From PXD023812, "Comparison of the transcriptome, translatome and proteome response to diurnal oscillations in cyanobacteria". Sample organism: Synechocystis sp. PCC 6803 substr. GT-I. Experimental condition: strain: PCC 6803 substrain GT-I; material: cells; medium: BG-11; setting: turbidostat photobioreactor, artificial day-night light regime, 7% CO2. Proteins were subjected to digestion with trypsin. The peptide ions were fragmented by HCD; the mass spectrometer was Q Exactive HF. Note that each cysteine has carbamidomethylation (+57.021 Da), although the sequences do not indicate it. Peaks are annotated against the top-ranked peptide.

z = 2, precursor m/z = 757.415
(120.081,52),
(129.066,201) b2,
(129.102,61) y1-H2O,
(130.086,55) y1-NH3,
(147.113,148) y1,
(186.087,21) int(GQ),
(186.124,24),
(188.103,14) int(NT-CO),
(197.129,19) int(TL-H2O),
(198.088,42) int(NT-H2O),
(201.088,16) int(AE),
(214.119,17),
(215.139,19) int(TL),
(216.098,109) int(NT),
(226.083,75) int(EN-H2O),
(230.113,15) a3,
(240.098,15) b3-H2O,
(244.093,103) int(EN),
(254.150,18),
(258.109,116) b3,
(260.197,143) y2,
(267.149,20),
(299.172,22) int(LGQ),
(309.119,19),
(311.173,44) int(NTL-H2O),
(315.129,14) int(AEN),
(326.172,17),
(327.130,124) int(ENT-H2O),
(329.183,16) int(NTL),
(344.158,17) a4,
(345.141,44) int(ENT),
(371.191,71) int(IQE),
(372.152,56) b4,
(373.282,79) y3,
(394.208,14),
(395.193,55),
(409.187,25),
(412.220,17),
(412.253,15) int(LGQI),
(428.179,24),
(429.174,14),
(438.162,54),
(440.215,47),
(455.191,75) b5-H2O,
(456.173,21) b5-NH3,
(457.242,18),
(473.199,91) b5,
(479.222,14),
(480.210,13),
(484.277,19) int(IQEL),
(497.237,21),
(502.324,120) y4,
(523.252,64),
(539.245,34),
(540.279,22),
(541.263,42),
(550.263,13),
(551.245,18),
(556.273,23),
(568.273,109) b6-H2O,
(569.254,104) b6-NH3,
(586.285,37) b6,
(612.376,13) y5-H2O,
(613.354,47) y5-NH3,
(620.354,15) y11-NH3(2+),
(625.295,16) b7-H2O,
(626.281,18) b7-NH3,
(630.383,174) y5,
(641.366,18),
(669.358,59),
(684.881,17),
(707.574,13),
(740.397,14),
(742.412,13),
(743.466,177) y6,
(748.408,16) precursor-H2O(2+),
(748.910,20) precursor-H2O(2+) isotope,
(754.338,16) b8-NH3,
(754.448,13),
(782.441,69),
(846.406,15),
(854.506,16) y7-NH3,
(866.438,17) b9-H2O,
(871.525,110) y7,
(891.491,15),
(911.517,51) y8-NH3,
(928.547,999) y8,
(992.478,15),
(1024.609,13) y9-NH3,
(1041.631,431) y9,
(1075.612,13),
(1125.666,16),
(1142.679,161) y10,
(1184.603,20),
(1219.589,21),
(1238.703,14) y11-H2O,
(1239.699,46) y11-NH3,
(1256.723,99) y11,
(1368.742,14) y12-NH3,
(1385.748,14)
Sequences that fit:
  GAENTLGQIQELLK (very strong, 99%)
PTMs: none
Elemental formula: C65H112N18O23
Intensity explained: 82%
Bonds covered: 12 of 13
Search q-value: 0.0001
Protein: Slr1505 protein (slr1505, P73943)
Location: 115-128
Species: Synechocystis sp.
Precursor neutral mass: 1512.815 Da
Residues whose order the peaks leave open: G1-A2